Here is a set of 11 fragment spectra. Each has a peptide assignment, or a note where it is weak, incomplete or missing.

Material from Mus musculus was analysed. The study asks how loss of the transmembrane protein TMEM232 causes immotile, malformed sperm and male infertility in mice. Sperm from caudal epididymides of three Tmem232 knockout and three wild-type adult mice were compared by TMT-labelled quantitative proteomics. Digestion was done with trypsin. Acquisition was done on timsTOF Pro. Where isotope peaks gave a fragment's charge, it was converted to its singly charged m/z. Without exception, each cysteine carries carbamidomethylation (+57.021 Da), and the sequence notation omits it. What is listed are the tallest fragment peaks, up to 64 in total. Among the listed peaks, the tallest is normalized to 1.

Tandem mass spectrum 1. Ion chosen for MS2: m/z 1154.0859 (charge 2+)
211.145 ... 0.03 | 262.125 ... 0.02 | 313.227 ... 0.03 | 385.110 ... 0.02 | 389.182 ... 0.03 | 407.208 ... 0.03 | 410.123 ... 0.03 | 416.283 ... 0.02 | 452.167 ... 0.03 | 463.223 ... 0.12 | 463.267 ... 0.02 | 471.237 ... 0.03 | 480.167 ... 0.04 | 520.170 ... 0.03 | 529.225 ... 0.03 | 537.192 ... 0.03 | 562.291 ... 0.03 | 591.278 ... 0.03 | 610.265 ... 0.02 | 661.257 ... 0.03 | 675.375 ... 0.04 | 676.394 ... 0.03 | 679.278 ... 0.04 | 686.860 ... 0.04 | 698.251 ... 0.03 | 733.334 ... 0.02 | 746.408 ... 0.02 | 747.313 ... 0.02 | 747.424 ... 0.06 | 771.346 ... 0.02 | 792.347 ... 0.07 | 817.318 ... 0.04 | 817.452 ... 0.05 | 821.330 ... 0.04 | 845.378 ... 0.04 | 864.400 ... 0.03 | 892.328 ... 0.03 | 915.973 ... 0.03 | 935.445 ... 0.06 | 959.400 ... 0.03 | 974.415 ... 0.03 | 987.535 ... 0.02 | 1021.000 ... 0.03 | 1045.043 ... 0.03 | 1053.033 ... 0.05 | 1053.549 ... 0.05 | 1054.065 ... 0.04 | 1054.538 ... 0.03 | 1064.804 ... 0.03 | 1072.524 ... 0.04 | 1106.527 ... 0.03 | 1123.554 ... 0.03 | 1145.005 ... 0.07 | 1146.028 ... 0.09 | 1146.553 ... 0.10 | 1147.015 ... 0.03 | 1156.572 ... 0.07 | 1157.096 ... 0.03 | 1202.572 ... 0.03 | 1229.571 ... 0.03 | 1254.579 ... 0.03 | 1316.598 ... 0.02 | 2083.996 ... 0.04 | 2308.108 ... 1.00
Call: TTPYQIACGISQGLADNTVVAK (confidence 0.90)
Marked peaks:
y4	416.283
b4	463.223
b5	591.278
y7	746.408
y8	817.452
b8	935.445
y10	987.535
y20 2+	1053.033

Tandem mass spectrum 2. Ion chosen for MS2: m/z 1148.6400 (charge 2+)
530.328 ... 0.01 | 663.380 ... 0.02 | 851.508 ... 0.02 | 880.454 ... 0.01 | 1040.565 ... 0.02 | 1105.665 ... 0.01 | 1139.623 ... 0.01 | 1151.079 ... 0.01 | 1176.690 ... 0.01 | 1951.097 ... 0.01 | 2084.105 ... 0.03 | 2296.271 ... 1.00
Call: LVHEALSEELAGPVHALAIQAK (confidence 0.60)
Marked peaks:
y5	530.328
b6	663.380
y8	851.508
prec-H2O 2+	1139.623
y20	2084.105
prec	2296.271

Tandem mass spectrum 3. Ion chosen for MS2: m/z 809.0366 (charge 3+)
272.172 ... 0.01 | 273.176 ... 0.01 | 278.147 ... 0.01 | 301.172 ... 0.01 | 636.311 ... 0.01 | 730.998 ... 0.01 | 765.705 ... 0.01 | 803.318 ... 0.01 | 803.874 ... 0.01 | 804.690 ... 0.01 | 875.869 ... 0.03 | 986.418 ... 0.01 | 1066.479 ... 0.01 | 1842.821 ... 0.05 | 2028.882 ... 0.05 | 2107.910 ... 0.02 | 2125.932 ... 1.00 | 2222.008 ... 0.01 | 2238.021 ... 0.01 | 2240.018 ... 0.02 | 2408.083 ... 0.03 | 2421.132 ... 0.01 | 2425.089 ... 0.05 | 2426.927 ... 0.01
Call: WLPGEPSHENNRQEDCVVMK (confidence 0.90)
Marked peaks:
a2	272.172
y5	636.311
y16 2+	986.418
y15	1842.821
y17	2028.882
y18-H2O	2107.910
y18	2125.932
y19-NH3	2222.008
prec	2425.089

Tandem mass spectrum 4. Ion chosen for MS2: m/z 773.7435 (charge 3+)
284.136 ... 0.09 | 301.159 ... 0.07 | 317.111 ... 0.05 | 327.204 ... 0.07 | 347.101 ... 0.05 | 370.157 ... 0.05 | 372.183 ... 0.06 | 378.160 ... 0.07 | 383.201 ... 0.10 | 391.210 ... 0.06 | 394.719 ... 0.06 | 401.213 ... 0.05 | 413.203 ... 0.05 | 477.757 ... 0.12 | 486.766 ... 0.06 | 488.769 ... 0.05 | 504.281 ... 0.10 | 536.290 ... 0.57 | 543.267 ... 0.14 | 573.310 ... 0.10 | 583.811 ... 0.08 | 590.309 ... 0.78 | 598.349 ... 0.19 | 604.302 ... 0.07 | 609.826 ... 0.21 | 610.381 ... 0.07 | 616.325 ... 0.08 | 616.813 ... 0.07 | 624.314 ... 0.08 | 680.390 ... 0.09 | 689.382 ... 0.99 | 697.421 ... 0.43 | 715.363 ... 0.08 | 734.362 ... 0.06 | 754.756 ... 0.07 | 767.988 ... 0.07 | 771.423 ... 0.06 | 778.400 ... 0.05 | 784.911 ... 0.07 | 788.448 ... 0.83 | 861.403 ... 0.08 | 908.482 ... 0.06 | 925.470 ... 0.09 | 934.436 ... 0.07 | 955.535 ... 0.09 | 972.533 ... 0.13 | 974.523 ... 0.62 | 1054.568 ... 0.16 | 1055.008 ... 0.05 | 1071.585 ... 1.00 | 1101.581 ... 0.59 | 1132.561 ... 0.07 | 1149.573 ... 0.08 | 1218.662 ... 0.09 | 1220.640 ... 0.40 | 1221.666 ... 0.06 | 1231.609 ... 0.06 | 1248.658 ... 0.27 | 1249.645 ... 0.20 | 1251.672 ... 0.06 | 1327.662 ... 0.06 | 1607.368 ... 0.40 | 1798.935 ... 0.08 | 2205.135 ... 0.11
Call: LKENLVSSTEFPWVVSIQDK (confidence 0.90)
Marked peaks:
int PW	284.136
int NLV	327.204
y3-H2O	372.183
b9-H2O 2+	477.757
b9 2+	486.766
y9 2+	536.290
y5	590.309
b5	598.349
y10 2+	609.826
b11-NH3 2+	616.325
b6-NH3	680.390
y6	689.382
b6	697.421
y7-NH3	771.423
y7	788.448
b9	972.533
y8	974.523
y9-NH3	1054.568
y9	1071.585
b10	1101.581
y10	1218.662
a11	1220.640
b11-NH3	1231.609
b11	1248.658
b16-H2O	1798.935

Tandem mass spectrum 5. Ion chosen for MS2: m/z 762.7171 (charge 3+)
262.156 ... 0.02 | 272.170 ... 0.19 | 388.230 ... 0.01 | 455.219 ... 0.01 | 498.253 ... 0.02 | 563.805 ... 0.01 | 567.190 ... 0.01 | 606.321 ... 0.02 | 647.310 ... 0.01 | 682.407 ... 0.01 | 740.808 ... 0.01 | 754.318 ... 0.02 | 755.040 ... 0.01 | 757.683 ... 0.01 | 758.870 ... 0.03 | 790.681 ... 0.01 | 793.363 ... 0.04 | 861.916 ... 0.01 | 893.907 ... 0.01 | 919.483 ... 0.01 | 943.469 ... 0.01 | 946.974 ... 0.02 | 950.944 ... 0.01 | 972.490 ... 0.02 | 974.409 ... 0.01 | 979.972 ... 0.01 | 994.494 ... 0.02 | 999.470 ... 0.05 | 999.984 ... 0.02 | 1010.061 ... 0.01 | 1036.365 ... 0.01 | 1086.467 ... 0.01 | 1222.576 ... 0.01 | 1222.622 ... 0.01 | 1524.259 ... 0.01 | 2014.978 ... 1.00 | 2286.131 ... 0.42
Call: RGQTFYIQIDFNRPYDPR (confidence 0.60)
Marked peaks:
y2	272.170
y5	647.310
y12-NH3 2+	758.870
b8	994.494
b16-NH3 2+	999.470
b10	1222.622
b16	2014.978
prec	2286.131

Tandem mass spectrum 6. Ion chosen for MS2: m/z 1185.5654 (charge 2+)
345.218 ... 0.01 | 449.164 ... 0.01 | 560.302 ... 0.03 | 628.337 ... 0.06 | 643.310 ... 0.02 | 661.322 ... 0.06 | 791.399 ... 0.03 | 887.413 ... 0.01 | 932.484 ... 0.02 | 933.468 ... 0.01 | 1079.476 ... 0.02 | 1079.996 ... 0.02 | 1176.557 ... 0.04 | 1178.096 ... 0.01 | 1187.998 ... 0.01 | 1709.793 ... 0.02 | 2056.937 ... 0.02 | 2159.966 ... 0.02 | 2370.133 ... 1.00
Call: LVTMDTPESTSEFSWVGSATPK (confidence 0.90)
Marked peaks:
y3	345.218
y6	560.302
b6-H2O	643.310
b6	661.322
b8	887.413
y9	932.484
y20 2+	1079.476
prec-H2O 2+	1176.557
y16	1709.793
y19	2056.937

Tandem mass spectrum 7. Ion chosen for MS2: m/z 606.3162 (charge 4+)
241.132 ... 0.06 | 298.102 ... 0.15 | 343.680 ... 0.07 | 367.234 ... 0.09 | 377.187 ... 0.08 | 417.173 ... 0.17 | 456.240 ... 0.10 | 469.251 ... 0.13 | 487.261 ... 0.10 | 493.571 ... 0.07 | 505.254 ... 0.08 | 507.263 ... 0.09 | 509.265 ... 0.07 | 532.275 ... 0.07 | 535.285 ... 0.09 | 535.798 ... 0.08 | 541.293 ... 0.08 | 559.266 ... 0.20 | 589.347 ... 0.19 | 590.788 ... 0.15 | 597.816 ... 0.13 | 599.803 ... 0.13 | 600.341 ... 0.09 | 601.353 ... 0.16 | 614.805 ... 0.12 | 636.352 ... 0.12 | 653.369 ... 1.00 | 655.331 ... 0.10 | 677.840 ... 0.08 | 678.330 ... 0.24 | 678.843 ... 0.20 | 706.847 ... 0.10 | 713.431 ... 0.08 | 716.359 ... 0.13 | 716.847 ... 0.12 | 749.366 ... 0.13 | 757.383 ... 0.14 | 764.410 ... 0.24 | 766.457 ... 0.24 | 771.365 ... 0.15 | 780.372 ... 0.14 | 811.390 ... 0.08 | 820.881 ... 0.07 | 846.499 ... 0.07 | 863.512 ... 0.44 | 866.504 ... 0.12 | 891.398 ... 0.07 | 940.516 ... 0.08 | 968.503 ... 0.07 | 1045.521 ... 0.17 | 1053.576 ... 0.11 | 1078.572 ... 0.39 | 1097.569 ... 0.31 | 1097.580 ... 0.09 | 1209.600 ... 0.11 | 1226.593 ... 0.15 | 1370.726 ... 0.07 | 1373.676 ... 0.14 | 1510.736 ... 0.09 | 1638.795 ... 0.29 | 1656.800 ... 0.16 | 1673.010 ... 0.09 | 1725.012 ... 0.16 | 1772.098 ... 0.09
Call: EEGFPIRPHYFWPLLAGHQK (confidence 0.90)
Marked peaks:
b3-H2O	298.102
y4	469.251
b9 2+	532.275
int PLLAGH	589.347
int PIRPH	601.353
y6-NH3	636.352
y6	653.369
b11-H2O 2+	678.330
y7	766.457
b12-H2O 2+	771.365
b12 2+	780.372
y8	863.512
b16-H2O 2+	968.503
b9-H2O	1045.521
b10	1226.593
b11	1373.676
b13-H2O	1638.795
b13	1656.800

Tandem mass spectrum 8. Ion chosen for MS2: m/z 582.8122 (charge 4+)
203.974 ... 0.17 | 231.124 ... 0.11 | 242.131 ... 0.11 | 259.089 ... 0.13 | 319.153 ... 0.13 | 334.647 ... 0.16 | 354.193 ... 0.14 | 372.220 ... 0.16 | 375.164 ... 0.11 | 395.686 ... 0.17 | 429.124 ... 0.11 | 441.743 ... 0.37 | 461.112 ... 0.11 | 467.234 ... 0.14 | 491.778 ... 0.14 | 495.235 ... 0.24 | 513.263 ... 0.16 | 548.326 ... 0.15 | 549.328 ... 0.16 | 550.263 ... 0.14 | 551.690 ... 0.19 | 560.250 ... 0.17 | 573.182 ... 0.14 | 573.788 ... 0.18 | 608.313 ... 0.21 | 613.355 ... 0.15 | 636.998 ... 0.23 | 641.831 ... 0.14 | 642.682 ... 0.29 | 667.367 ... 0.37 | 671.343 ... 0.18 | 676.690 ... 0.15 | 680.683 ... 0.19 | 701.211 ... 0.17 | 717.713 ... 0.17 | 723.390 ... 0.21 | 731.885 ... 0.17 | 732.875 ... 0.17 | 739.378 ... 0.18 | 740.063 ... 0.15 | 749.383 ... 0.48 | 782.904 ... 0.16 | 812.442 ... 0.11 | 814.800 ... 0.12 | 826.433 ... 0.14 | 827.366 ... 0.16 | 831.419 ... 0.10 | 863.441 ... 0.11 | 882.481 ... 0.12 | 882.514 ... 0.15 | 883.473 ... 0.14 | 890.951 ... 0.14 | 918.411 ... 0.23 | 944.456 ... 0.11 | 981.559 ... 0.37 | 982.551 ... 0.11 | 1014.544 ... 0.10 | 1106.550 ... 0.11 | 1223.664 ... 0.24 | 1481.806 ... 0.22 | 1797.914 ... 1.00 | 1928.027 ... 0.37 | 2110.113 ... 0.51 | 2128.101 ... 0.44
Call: LSTTKMSVQEEIVSKHNQLR (confidence 0.90)
Marked peaks:
y7 2+	441.743
int SKHN	467.234
y16 3+	642.682
y5	667.367
y12-H2O 2+	731.885
b7	749.383
b8-NH3	831.419
y7	882.481
b16-H2O 2+	890.951
y8	981.559
y10	1223.664
y15	1797.914
y18-H2O	2110.113
y18	2128.101

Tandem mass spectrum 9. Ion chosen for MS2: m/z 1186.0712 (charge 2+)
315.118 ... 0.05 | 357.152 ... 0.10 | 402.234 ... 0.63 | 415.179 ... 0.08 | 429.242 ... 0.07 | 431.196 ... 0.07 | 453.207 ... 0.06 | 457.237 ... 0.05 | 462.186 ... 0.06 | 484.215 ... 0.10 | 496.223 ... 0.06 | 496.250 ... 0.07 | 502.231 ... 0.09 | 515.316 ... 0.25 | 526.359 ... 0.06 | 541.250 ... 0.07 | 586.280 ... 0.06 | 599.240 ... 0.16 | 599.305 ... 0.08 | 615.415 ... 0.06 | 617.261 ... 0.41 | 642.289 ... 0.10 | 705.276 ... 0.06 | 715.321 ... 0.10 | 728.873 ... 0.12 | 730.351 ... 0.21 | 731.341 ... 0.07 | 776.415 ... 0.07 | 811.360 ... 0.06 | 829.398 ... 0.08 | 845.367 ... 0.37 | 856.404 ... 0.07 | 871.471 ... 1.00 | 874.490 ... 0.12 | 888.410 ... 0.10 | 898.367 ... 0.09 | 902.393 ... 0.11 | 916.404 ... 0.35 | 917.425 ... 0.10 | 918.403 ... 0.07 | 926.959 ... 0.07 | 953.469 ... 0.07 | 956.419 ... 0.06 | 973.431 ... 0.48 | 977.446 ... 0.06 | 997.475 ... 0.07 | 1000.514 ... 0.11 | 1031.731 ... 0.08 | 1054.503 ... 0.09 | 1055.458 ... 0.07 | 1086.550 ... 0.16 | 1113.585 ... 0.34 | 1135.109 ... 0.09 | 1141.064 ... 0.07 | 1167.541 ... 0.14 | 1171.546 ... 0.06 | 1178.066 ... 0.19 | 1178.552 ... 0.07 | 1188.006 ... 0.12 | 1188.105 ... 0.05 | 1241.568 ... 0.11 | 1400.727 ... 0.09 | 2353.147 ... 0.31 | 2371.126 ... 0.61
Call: EAMVADLDAGPGMLEPCVLPSAK (confidence 0.98)
Marked peaks:
y4	402.234
int ADLD	415.179
b4	431.196
b5-H2O	484.215
b5	502.231
y5	515.316
b6-H2O	599.240
b6	617.261
b7	730.351
b8	845.367
y8	871.471
a9	888.410
b9	916.404
y18-NH3 2+	926.959
b10	973.431
y9	1000.514
y10	1113.585
prec	2371.126

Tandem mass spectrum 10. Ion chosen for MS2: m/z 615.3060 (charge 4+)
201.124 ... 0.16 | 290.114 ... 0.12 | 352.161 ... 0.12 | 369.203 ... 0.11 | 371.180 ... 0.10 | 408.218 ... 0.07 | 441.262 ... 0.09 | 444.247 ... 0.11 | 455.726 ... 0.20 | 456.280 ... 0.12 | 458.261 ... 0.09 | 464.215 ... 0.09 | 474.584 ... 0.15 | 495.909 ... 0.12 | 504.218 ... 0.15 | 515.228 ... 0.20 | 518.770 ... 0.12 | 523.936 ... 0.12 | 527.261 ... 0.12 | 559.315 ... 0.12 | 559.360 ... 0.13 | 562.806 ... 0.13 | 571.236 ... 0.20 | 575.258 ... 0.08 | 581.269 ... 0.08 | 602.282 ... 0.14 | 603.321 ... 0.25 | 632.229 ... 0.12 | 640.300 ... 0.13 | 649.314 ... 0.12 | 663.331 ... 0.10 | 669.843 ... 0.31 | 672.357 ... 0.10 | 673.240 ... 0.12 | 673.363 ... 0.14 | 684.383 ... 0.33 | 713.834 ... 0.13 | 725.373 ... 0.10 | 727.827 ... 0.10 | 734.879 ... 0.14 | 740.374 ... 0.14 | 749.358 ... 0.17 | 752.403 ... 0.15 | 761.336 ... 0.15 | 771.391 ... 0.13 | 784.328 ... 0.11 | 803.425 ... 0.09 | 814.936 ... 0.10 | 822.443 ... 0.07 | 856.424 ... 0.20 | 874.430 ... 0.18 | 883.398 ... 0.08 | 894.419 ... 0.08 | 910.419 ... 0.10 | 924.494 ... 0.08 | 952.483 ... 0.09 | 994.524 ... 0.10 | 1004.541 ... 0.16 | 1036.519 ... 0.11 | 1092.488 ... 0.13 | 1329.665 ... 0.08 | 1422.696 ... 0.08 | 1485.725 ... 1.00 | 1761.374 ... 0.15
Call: MASVGLSDIVM[Oxidation]DTTVTHTTIHGR (confidence 0.90)
Marked peaks:
b3	290.114
y3	369.203
b4-H2O	371.180
y13 3+	495.909
y11-H2O 2+	603.321
y12 2+	669.843
y6	684.383
b8	761.336
y7-H2O	803.425
b9-H2O	856.424
b9	874.430
y9-NH3	1004.541
b20-H2O 2+	1036.519
y13	1485.725

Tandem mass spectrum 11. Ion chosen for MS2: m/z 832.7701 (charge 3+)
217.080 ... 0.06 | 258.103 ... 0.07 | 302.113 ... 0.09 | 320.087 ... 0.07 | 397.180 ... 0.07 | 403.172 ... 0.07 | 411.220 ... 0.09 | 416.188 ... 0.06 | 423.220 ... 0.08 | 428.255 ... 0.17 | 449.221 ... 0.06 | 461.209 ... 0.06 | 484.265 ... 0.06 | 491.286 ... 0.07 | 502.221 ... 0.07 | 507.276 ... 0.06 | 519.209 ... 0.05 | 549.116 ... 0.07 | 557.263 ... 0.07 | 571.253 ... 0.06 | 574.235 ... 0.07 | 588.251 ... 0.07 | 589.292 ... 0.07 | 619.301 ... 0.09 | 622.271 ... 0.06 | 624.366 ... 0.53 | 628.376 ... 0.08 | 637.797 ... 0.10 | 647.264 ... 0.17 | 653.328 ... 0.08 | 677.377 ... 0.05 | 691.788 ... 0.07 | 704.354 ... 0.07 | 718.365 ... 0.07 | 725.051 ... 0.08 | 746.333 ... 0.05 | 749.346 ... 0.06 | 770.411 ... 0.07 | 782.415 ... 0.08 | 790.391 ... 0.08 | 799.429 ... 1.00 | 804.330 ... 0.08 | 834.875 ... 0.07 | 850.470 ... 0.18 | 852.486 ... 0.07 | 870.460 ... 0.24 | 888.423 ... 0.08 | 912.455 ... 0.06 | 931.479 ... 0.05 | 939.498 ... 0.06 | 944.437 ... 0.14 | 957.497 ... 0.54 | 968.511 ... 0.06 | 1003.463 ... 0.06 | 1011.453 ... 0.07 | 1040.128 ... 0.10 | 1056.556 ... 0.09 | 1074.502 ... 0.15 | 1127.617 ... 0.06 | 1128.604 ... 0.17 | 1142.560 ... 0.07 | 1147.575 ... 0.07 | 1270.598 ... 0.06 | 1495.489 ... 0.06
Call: QVVTPVPEYQEVAVSAPIQDQAK (confidence 0.90)
Marked peaks:
b4-NH3	411.220
int PVPE	423.220
b4	428.255
y5	589.292
b6	624.366
int PEYQE	647.264
int PEYQEV	746.333
y7-NH3	782.415
y7	799.429
b8	850.470
y8	870.460
y9-H2O	939.498
y9	957.497
y10	1056.556
y11	1127.617